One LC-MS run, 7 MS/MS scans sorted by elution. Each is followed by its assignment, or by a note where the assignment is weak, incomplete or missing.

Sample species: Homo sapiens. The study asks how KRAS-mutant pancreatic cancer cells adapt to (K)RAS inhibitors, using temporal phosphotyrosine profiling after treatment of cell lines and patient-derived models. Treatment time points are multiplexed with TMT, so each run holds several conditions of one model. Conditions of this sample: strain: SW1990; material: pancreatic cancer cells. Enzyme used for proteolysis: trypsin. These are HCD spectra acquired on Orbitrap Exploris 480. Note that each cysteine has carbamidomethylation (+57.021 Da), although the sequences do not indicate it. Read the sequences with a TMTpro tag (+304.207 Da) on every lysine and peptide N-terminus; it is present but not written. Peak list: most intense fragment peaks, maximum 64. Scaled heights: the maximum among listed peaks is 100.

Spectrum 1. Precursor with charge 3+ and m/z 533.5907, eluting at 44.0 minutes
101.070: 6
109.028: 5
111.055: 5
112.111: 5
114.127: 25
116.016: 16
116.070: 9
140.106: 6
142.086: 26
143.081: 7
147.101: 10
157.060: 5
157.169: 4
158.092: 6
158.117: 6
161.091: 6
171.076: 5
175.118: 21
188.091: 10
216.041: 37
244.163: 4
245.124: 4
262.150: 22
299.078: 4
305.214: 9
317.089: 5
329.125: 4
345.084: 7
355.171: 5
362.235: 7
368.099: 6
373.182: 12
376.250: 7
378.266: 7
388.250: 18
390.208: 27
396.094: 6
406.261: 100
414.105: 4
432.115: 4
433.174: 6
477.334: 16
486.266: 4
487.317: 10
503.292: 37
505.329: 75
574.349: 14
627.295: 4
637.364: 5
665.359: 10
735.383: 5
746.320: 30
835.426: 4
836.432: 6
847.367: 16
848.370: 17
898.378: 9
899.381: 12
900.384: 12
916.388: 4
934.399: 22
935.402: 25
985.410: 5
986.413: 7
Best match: TVCSTY[Phospho]LQSR (confidence 99%)
Matched intensity: 65%
Explained peaks: 175.12 = y1, 262.15 = y2, 390.21 = y3, 503.29 = y4, 746.32 = y5, 847.37 = y6, 934.40 = y7, 406.26 = b1, 505.33 = b2, 665.36 = b3, 158.09 = y1-NH3, 245.12 = y2-NH3, 373.18 = y3-NH3, 486.27 = y4-NH3, 916.39 = y7-H2O, 487.32 = b2-H2O, 835.43 = b5-H2O, 378.27 = a1, 477.33 = a2, 637.36 = a3, 317.09 = TY[Phospho]-CO internal, 345.08 = TY[Phospho] internal, 414.11 = STY[Phospho]-H2O internal, 432.12 = STY[Phospho] internal, 101.07 = Imm-Q, 216.04 = Imm-Y(ph), 305.21 = cleaved tag, 848.37 = y6 isotope, 935.40 = y7 isotope

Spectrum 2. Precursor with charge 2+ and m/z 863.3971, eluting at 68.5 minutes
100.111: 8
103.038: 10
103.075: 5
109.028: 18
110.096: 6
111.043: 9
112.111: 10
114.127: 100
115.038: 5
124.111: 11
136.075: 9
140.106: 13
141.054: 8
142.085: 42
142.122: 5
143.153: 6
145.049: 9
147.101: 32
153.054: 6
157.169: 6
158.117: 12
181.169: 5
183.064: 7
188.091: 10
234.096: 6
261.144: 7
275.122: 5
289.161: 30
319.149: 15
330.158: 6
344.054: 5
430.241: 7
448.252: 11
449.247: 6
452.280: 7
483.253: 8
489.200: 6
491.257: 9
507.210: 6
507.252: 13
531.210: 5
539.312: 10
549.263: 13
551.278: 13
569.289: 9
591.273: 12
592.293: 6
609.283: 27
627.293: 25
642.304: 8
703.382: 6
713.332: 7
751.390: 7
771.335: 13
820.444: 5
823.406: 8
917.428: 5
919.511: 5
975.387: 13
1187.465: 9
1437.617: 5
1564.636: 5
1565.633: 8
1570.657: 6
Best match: FSPDSQY[Phospho]IDNR (confidence 90%)
Matched intensity: 13%
Explained peaks: 289.16 = y2, 975.39 = y7, 1187.47 = y9, 452.28 = b1, 539.31 = b2, 751.39 = b4, 1437.62 = b9, 136.08 = Imm-Y

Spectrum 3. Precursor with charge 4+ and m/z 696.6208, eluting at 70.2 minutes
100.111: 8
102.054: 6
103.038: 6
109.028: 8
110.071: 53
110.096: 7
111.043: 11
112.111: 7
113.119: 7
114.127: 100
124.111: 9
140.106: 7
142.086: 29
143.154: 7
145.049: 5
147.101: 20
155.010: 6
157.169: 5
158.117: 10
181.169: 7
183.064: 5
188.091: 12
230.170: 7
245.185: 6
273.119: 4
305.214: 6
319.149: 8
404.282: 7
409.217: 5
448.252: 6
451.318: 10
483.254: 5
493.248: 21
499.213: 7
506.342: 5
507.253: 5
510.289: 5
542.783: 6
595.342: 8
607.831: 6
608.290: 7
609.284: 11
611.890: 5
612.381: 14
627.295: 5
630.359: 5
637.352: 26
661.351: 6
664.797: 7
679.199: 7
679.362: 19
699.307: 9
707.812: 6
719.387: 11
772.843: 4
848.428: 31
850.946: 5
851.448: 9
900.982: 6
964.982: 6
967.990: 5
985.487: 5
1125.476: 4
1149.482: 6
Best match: VGEEEHVY[Phospho]SFPNKQK (confidence 98%)
Matched intensity: 25%
Explained peaks: 451.32 = y1, 506.34 = y3++, 611.89 = y5++, 404.28 = b1, 719.39 = b4, 848.43 = b5, 985.49 = b6, 493.25 = b6++, 542.78 = b7++, 707.81 = b9++, 102.05 = Imm-E, 110.07 = Imm-H, 305.21 = cleaved tag

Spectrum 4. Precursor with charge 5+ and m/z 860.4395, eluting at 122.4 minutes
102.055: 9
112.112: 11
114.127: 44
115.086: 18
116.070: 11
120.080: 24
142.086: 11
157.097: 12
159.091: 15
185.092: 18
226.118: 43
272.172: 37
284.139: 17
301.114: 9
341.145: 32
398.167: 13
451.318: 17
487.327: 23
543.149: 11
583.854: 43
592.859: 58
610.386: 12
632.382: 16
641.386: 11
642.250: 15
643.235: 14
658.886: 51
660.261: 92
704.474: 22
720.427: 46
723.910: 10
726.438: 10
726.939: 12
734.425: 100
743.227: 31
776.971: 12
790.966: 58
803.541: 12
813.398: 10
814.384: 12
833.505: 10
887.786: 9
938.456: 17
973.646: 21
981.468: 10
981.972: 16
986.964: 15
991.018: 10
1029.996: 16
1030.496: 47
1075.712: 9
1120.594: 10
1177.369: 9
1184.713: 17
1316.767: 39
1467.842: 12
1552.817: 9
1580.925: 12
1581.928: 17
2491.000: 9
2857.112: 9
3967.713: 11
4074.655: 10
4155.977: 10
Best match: KSVSSSPWLPQDGFDPSDY[Phospho]AEPMDAVVKPR (confidence 85%)
Matched intensity: 67%
Explained peaks: 272.17 = y2, 704.47 = y3, 803.54 = y4, 973.65 = y6, 487.33 = y6++, 1316.77 = y9, 658.89 = y9++, 981.47 = y14++, 1030.00 = y15++, 1184.71 = b6, 592.86 = b6++, 641.39 = b7++, 1467.84 = b8, 734.43 = b8++, 1580.93 = b9, 790.97 = b9++, 1120.59 = b15++, 583.85 = b6-H2O++, 632.38 = b7-H2O++, 157.10 = SP-CO internal, 185.09 = SP internal, 226.12 = PQ internal, 284.14 = PW internal, 301.11 = QDG internal, 341.15 = PQD internal, 398.17 = PQDG internal, 543.15 = PSDY[Phospho] internal, 660.26 = PQDGFD internal, 743.23 = PSDY[Phospho]AE internal, 102.06 = Imm-E, 120.08 = Imm-F, 159.09 = Imm-W, 981.97 = y14++ isotope, 1581.93 = b9 isotope

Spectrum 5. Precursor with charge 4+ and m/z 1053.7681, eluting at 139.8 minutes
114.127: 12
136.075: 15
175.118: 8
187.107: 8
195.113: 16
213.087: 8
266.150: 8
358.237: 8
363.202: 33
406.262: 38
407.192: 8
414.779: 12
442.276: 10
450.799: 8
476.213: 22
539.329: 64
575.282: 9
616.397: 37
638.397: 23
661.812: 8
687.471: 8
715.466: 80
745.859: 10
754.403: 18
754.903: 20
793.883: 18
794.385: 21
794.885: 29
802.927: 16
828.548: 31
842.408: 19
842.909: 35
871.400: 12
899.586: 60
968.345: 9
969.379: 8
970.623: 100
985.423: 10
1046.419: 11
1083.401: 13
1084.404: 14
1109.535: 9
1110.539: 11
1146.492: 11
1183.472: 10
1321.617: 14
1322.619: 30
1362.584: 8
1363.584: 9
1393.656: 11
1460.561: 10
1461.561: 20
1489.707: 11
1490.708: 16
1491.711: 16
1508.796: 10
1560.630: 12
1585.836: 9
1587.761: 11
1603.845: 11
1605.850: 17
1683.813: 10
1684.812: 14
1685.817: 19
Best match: TPLVLAAPPPDSPPAEDVY[Phospho]DVPPPAPDLY[Phospho]DVPPGLR (confidence 70%) / TPLVLAAPPPDS[Phospho]PPAEDVYDVPPPAPDLY[Phospho]DVPPGLR (confidence 20%)
Explained peaks for the first candidate: 175.12 = y1, 442.28 = y4, 539.33 = y5, 638.40 = y6, 1109.54 = y9, 1321.62 = y11, 1489.71 = y13, 793.88 = y14++, 1683.81 = y15, 842.41 = y15++, 406.26 = b1, 616.40 = b3, 715.47 = b4, 828.55 = b5, 899.59 = b6, 970.62 = b7, 687.47 = a4, 195.11 = PP internal, 213.09 = PD internal, 266.15 = APP internal, 363.20 = APPP internal, 407.19 = PPPD internal, 575.28 = PPPAPD internal, 136.08 = Imm-Y, 794.39 = y14++ isotope, 794.89 = y14++ 2nd isotope, 842.91 = y15++ isotope, 1110.54 = y9 isotope, 1490.71 = y13 isotope, 1491.71 = y13 2nd isotope, 1684.81 = y15 isotope, 1685.82 = y15 2nd isotope

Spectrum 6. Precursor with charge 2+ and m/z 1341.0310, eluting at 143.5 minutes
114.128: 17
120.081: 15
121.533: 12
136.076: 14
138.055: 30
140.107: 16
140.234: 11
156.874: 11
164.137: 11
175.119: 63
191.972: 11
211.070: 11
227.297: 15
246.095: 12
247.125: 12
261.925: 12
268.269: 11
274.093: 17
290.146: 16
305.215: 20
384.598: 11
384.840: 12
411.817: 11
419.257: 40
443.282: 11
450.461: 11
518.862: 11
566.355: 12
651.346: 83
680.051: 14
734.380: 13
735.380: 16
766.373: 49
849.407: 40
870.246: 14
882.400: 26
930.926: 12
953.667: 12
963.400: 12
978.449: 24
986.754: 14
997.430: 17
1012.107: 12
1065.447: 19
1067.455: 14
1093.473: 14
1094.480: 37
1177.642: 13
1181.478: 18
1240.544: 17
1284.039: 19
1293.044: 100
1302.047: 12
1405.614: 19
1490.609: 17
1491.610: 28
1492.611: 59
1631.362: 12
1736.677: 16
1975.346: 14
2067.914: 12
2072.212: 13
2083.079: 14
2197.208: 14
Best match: NWEDEDFYDS[Phospho]DDDTFLDR (confidence 98%)
Matched intensity: 36%
Explained peaks: 175.12 = y1, 290.15 = y2, 651.35 = y5, 766.37 = y6, 419.26 = b1, 734.38 = b3, 849.41 = b4, 978.45 = b5, 1093.47 = b6, 1240.54 = b7, 1065.45 = y9-H3PO4, 1490.61 = y12-H3PO4, 120.08 = Imm-F, 136.08 = Imm-Y, 305.22 = cleaved tag, 1491.61 = y12-H3PO4 isotope

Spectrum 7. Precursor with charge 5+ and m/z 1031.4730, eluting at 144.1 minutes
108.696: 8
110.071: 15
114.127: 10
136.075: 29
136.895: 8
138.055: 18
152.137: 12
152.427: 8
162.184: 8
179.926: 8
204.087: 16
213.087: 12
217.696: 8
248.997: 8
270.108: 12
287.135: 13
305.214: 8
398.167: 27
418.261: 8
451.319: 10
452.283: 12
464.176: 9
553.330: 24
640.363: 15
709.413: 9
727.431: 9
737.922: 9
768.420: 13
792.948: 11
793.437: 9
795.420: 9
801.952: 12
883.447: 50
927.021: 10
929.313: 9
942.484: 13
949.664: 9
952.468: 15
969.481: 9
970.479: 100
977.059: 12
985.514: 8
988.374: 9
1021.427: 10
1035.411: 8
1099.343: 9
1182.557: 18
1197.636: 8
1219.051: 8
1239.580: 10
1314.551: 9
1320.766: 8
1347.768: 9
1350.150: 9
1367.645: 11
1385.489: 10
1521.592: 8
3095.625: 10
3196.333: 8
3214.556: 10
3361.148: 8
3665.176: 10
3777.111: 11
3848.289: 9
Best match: FTSQDSPDGQY[Phospho]ENSEGGWM[Oxidation]EDYDYVHLQGKEEFEK (confidence 40%) / FTSQDSPDGQYENSEGGWM[Oxidation]EDY[Phospho]DYVHLQGKEEFEK (confidence 20%) / FTSQDSPDGQYENSEGGWM[Oxidation]EDYDY[Phospho]VHLQGKEEFEK (confidence 15%) / FTSQDSPDGQYENS[Phospho]EGGWM[Oxidation]EDYDYVHLQGKEEFEK (confidence 10%)
Explained peaks for the first candidate: 451.32 = y1, 727.43 = y3, 985.51 = y5, 709.41 = y6++, 737.92 = y7++, 801.95 = y8++, 927.02 = y10++, 452.28 = b1, 553.33 = b2, 640.36 = b3, 768.42 = b4, 883.45 = b5, 970.48 = b6, 1182.56 = b8, 1239.58 = b9, 1367.65 = b10, 792.95 = y8-H2O++, 793.44 = y8-NH3++, 952.47 = b6-H2O, 942.48 = a6, 213.09 = PD internal, 270.11 = PDG internal, 398.17 = PDGQ internal, 110.07 = Imm-H, 136.08 = Imm-Y, 305.21 = cleaved tag